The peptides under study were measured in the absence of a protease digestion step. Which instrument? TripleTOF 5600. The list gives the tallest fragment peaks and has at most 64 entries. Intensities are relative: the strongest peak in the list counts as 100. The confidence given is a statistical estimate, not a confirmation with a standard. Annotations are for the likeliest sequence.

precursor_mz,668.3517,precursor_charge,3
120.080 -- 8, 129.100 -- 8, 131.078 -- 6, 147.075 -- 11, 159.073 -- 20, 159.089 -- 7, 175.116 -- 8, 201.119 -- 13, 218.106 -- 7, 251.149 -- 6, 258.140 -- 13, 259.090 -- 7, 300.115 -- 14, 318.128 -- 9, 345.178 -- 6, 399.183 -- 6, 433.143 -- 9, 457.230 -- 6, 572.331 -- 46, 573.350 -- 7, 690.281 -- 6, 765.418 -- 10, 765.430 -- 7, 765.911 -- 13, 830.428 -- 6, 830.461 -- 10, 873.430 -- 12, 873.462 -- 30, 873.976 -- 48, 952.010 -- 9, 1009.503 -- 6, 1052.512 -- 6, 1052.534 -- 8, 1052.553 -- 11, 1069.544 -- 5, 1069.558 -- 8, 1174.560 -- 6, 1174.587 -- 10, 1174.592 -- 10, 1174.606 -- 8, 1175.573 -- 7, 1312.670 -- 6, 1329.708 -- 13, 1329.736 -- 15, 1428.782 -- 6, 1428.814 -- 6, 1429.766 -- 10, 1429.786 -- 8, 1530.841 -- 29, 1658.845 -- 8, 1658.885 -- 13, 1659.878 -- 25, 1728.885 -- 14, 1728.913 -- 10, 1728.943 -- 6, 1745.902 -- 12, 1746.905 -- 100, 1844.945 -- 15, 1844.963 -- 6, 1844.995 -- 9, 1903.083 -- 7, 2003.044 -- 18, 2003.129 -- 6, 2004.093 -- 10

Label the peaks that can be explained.
120.080: imm F
131.078: a2
159.073: b2
175.116: y1
258.140: b3
300.115: int SET-H2O
318.128: int SET
345.178: b4
572.331: y4
765.418: y12^2
765.911: y12^2 13C
873.462: y14^2
873.976: y14^2 13C
1052.534: y8-NH3
1069.558: y8
1312.670: y10-NH3
1329.708: y10
1428.782: y11
1429.766: y11 13C
1429.786: y11 13C
1658.845: y13
1728.885: y14-NH3
1745.902: y14
1844.963: y15
2003.044: parent

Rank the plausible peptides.
TGVSETVFLPREDHLFR [very high, 99%]

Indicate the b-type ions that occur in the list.
b2, b3 and b4.